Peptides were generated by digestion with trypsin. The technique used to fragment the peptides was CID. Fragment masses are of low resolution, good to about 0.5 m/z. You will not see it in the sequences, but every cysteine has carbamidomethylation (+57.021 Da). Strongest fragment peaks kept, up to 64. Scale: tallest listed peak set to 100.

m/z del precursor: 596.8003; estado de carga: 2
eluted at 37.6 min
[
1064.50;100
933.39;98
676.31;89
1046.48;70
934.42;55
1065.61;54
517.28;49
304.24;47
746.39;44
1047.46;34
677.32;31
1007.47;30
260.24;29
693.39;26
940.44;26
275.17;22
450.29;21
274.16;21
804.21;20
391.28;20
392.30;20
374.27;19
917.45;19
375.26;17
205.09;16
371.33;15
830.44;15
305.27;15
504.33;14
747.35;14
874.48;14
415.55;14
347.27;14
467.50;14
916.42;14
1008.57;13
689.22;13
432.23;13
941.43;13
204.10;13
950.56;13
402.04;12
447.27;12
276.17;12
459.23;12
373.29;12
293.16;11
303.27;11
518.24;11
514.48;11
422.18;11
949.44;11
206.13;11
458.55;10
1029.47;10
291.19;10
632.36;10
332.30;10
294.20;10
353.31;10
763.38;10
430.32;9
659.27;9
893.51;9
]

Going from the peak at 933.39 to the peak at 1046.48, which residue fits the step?
The match is leucine or isoleucine (L/I): gap 113.09, residue mass 113.08.

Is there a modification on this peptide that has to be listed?
No, there is none to report.

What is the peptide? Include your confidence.
KGGGFGGDQELK (prob. 99%)

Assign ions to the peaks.
260.24 is y2, 517.28 is y4, 632.36 is y5, 689.22 is y6, 746.39 is y7, 893.51 is y8, 950.56 is y9, 1007.47 is y10, 1064.50 is y11, 447.27 is b5, 676.31 is b8, 933.39 is b10, 1046.48 is b11, 659.27 is b8-NH3, 916.42 is b10-NH3, 1029.47 is b11-NH3, 504.33 is b6 or y10++, 518.24 is y4 isotope, 677.32 is b8 isotope, 747.35 is y7 isotope, 934.42 is b10 isotope, 1008.57 is y10 isotope, 1047.46 is b11 isotope, 1065.61 is y11 isotope

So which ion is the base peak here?
Ion y11 is the peak at m/z 1064.50: the last 11 residues (GGGFGGDQELK), charge 1+.

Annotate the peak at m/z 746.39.
The identity of the m/z 746.39 peak is y7: the last 7 residues (GGDQELK), charge 1+.